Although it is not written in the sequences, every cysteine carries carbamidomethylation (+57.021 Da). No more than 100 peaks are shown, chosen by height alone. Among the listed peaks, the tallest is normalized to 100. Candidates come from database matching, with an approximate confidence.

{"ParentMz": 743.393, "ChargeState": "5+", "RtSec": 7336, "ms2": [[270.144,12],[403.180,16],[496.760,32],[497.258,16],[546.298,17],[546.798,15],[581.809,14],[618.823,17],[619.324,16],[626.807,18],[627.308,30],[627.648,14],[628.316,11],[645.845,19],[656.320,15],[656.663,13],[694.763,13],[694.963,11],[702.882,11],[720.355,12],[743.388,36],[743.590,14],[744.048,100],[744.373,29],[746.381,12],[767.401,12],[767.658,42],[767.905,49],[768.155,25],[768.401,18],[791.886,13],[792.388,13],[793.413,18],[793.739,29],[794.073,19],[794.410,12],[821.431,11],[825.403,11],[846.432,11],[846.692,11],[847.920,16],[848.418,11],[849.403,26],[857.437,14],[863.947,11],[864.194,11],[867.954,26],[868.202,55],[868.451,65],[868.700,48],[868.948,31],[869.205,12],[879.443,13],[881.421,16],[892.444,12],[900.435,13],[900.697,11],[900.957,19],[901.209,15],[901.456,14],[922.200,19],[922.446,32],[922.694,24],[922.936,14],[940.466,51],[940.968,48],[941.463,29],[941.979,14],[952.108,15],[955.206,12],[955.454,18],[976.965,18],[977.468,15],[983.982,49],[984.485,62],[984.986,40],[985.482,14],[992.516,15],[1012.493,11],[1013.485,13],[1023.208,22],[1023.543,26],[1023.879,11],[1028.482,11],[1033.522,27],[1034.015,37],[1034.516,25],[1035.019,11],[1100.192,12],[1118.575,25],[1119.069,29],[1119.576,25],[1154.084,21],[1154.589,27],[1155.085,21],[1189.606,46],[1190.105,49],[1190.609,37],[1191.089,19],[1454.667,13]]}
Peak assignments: 720.355 = y6; 849.403 = y7; 626.807 = y11(2+); 1454.667 = y13; 791.886 = y14(2+); 940.466 = y17(2+); 627.308 = y17(3+); 983.982 = y18(2+); 656.320 = y18(3+); 1033.522 = y19(2+); 1118.575 = y21(2+); 1154.084 = y22(2+); 1189.606 = y23(2+); 793.413 = y23(3+); 618.823 = b11(2+); 767.905 = b15(2+); 743.388 = p(5+); 403.180 = internal STVD; 619.324 = b11(2+) iso1; 627.648 = y17(3+) iso1; 743.590 = p(5+) iso1; 768.401 = b15(2+) iso1; 792.388 = y14(2+) iso1; 940.968 = y17(2+) iso1; 941.463 = y17(2+) iso2; 984.485 = y18(2+) iso1; 984.986 = y18(2+) iso2; 985.482 = y18(2+) iso3; 1034.015 = y19(2+) iso1; 1034.516 = y19(2+) iso2; 1035.019 = y19(2+) iso3; 1119.069 = y21(2+) iso1; 1119.576 = y21(2+) iso2; 1154.589 = y22(2+) iso1; 1155.085 = y22(2+) iso2; 1190.105 = y23(2+) iso1; 1190.609 = y23(2+) iso2
Rank 1: LMSTVDPKLNHVAAGLVSPSLKSDTSSKEIEEAMK
Estimated confidence: very likely
Could also be: n/a
Calculated mass: 3711.9063 Da
Matched intensity: 45%
Cleavages seen: 13 of 34
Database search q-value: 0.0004
Order not shown by the fragments: L1-H11, P19-L21, S23-D24, T25-K28, I30-K35

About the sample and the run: The study covers Homo sapiens and Mus musculus. Digested with trypsin. Measured on Q Exactive.